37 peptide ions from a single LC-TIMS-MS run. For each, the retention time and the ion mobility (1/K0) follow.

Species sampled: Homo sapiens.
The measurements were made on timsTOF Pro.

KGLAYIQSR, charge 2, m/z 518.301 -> 1/K0 0.870, RT 17.6 min
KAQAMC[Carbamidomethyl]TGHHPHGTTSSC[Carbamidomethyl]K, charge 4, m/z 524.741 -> 1/K0 0.827, RT 6.4 min
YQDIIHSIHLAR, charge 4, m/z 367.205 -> 1/K0 0.755, RT 31.1 min
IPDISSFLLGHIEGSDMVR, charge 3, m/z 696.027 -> 1/K0 0.907, RT 53.6 min
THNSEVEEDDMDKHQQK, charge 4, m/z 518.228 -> 1/K0 0.795, RT 7.7 min
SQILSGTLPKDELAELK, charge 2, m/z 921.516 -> 1/K0 1.197, RT 37.6 min
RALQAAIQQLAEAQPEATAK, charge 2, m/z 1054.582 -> 1/K0 1.233, RT 34.6 min
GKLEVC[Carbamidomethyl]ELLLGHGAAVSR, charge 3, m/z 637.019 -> 1/K0 0.929, RT 35.8 min
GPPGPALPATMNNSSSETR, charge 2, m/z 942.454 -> 1/K0 1.115, RT 27.5 min
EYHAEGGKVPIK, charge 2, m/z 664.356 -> 1/K0 0.977, RT 14.5 min
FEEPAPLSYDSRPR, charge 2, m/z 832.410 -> 1/K0 1.062, RT 28.3 min
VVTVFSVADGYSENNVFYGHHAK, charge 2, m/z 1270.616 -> 1/K0 1.357, RT 38.7 min
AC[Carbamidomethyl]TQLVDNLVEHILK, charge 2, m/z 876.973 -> 1/K0 1.145, RT 48.7 min
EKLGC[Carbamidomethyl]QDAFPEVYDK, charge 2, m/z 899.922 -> 1/K0 1.106, RT 29.5 min
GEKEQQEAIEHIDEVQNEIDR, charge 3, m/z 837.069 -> 1/K0 0.942, RT 30.0 min
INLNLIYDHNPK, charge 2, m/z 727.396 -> 1/K0 1.052, RT 32.6 min
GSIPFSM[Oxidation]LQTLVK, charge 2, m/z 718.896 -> 1/K0 1.044, RT 50.2 min
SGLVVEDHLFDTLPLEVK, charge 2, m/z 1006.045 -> 1/K0 1.219, RT 49.5 min
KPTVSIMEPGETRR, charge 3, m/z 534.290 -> 1/K0 0.823, RT 19.0 min
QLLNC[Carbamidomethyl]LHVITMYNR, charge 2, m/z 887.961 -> 1/K0 1.146, RT 39.2 min
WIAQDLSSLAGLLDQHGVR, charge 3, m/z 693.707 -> 1/K0 0.976, RT 53.8 min
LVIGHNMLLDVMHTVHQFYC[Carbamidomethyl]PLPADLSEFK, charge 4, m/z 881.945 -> 1/K0 1.037, RT 57.3 min
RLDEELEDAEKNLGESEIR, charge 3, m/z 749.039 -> 1/K0 0.963, RT 37.3 min
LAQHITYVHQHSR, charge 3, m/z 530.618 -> 1/K0 0.823, RT 12.2 min
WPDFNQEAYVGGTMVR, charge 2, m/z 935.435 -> 1/K0 1.123, RT 42.9 min
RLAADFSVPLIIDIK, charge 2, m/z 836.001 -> 1/K0 1.110, RT 49.4 min
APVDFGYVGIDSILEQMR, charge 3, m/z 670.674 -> 1/K0 0.950, RT 58.5 min
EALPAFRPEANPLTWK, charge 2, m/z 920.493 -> 1/K0 1.136, RT 41.1 min
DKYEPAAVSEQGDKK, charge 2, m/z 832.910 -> 1/K0 1.033, RT 14.5 min
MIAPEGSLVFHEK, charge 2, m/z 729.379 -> 1/K0 1.058, RT 31.4 min
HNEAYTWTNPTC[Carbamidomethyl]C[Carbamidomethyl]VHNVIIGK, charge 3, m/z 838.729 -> 1/K0 1.015, RT 34.4 min
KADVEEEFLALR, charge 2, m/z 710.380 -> 1/K0 0.994, RT 36.6 min
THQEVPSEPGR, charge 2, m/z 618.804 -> 1/K0 0.896, RT 13.3 min
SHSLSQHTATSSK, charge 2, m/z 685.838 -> 1/K0 0.994, RT 7.1 min
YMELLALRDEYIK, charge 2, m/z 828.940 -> 1/K0 1.143, RT 42.3 min
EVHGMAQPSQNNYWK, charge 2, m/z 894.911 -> 1/K0 1.083, RT 23.4 min
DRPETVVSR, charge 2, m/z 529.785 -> 1/K0 0.855, RT 13.8 min